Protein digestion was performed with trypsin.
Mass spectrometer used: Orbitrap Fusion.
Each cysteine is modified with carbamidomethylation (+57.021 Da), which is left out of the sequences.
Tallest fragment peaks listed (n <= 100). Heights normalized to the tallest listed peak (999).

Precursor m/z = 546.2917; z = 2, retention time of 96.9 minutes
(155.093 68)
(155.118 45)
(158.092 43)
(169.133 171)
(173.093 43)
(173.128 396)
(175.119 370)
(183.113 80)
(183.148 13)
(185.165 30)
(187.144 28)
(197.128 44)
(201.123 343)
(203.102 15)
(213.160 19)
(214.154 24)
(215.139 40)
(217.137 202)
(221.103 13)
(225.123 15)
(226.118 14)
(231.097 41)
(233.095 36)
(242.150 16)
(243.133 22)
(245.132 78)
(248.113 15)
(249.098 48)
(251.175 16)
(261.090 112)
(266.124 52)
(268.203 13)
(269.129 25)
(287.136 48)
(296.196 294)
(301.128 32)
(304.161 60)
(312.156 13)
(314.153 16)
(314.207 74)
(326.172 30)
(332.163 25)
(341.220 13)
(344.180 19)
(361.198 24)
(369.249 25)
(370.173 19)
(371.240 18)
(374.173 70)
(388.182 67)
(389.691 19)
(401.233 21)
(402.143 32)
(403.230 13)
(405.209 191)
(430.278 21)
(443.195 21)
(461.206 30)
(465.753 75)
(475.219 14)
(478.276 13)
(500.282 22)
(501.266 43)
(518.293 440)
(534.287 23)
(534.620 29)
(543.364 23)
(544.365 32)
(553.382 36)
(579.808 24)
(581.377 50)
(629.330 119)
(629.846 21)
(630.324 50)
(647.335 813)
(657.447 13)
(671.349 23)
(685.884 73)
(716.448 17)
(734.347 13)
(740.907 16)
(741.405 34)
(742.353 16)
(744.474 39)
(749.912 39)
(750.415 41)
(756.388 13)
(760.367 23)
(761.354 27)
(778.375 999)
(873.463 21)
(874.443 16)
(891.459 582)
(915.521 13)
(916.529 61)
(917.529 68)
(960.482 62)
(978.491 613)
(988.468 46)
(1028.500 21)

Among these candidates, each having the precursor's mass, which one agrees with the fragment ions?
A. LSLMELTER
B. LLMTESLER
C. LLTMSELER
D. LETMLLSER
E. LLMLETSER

Option: A; peptide: LSLMELTER. The number of matched b and y ions is 11 for A, 3 for B, 3 for C, 6 for D and 3 for E.

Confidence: 0.99
Fragment ions: y6 = 778.375 | y5 = 647.335 | y8 = 978.491 | y7 = 891.459 | y4 = 518.293 | a2 = 173.128 | y1 = 175.119 | b2 = 201.123 | b3-H2O = 296.196 | internal-LM-CO = 217.137 | y3 = 405.209 | y5-H2O = 629.330 | internal-ME = 261.090 | b2-H2O = 183.113 | internal-LM = 245.132 | b3 = 314.207 | internal-LME = 374.173 | y3-NH3 = 388.182 | y8-H2O = 960.482 | y2 = 304.161 | y2-NH3 = 287.136 | internal-LT-H2O = 197.128 | y1-NH3 = 158.092 | y4-NH3 = 501.266 | internal-TE = 231.097 | internal-LT = 215.139 | internal-ME-CO = 233.095 | internal-SLME = 461.206 | internal-ELT-H2O = 326.172 | internal-LT-CO = 187.144 | y6-NH3 = 761.354 | internal-SLM = 332.163 | y6-H2O = 760.367 | y4-H2O = 500.282 | internal-EL = 243.133 | y6++ = 389.691 | internal-ELT = 344.180 | internal-SLM-H2O = 314.153 | internal-EL-H2O = 225.123 | internal-TE-CO = 203.102 | internal-MELT = 475.219